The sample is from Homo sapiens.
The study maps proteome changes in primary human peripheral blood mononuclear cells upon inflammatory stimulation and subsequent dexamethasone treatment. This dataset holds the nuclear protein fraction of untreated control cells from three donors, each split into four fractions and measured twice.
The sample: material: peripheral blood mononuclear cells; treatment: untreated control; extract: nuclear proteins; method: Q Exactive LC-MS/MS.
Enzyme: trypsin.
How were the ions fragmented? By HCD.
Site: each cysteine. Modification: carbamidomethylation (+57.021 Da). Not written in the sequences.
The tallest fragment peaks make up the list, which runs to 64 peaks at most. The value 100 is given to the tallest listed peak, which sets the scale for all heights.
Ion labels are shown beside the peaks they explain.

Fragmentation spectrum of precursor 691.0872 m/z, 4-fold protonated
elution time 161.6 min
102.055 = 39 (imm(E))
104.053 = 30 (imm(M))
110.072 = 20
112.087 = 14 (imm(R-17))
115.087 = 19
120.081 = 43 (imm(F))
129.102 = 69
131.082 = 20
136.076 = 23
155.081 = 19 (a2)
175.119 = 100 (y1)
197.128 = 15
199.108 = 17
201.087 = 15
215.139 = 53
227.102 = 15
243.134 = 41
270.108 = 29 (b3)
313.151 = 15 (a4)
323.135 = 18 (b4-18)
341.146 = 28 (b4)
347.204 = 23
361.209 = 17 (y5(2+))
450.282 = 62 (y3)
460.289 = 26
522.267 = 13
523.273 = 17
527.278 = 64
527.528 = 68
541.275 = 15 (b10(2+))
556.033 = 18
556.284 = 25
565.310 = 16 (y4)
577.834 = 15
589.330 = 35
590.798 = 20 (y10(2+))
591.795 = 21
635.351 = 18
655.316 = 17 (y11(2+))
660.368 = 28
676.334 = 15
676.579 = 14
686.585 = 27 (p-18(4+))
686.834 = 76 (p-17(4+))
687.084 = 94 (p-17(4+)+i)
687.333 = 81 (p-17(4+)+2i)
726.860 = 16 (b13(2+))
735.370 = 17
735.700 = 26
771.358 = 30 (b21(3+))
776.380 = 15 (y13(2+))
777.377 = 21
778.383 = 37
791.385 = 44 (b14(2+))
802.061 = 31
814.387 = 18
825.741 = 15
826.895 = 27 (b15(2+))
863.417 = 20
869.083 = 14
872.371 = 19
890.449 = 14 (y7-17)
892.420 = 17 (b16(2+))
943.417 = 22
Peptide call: [Gln->pyro-Glu]-QASAAEDRIRELEEAMAGERDKFR [very strong, 99%]
Precursor error: -1.9 ppm
Intensity explained: 49%
Bond coverage: 12 of 23
Protein: Lamin-B2 (LMNB2, Q03252)
Observed mass: 2760.320 Da
Residues the ladder does not order: Q1-S3, A5-R10, L12-E13, A17-E19, K22-F23